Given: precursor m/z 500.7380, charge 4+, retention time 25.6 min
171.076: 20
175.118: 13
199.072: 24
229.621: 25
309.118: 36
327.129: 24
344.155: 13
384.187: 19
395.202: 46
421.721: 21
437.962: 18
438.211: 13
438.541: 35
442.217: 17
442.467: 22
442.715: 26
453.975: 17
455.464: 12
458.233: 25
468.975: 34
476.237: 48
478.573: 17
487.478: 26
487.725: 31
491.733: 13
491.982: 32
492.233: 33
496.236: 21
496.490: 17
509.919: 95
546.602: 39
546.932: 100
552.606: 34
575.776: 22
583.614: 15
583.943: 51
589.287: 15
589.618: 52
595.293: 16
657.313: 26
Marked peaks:
ion	m/z
y1	175.118
b2-H2O	199.072
y4^2	229.621
b3-H2O	327.129
y3-NH3	344.155
y10^3	384.187
y7^2	395.202
y11^3	438.541
y4	458.233
y12^3	476.237
prec-H2O^4	496.236
prec-H2O^4+i	496.490
y13^3	509.919
y14^3	552.606
y10^2	575.776
y5	595.293
y11^2	657.313
Peptide candidates:
* Q[Deamidated]SQQTLYHSHPPHPADR | 55%
* QSQQ[Deamidated]TLYHSHPPHPADR | 25%
* QSQ[Deamidated]QTLYHSHPPHPADR | 10%
The site of the modification is ambiguous.
Measured neutral mass: 1998.923 Da

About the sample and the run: This one is from Homo sapiens. The digest was prepared with trypsin. Precursor fragmentation: HCD.